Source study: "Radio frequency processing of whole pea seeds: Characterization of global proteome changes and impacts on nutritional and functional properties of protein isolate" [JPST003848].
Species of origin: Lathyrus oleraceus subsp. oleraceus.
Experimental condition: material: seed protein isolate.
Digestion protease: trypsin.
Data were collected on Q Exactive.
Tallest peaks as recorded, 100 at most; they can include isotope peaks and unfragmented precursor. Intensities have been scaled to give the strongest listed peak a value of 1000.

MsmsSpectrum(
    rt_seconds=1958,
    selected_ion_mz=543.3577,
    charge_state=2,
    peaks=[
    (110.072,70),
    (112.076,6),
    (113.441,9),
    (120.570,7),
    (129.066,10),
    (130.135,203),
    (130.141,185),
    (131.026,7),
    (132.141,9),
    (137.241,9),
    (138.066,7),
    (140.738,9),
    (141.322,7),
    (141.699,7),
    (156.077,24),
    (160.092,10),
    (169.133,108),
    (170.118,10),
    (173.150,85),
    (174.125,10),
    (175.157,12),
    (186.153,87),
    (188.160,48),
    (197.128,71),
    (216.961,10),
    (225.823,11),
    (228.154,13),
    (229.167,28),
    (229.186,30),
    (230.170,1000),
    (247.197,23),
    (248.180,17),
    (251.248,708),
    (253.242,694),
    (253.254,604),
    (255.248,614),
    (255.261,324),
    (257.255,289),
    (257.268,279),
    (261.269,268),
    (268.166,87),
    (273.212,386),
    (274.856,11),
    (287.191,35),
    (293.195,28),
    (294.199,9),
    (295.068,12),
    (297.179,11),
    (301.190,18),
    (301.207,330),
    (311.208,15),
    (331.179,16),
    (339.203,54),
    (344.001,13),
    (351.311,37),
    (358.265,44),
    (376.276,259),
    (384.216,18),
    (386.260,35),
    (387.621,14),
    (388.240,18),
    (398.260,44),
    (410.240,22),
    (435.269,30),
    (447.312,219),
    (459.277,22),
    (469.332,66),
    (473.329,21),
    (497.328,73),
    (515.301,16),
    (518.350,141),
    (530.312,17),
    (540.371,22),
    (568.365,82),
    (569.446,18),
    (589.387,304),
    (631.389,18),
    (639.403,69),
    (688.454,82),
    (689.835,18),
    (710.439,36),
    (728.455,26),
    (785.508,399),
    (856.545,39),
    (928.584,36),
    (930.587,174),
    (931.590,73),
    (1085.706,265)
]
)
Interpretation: [TMT6plex]-APVAAAK[TMT6plex], probability 0.99
Mods: a TMT 6/10/11-plex tag on the N-terminus and a TMT 6/10/11-plex tag on K7
Formula: C44[13C]8H90N10[15N]2O12
Calculated mass: 1084.7010 Da
Matched intensity: 45%
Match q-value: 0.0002
Source protein: 60S ribosomal protein L7a (KIW84_035435, A0A9D4Y1A7)
Protein positions: 9-15
Observed mass: 1084.701 Da
Residues whose order the peaks leave open: none
Annotated peaks: 130.135 [reporter]; 130.141 [reporter]; 230.170 [whole tag]; 268.166 [internal PVA]; 273.212 [a1]; 301.207 [b1]; 339.203 [internal PVAA]; 358.265 [y1-H2O]; 376.276 [y1]; 398.260 [b2]; 410.240 [internal PVAAA]; 447.312 [y2]; 469.332 [a3]; 497.328 [b3]; 518.350 [y3]; 540.371 [a4]; 568.365 [b4]; 589.387 [y4]; 639.403 [b5]; 688.454 [y5]; 710.439 [b6]; 785.508 [y6]; 1085.706 [parent]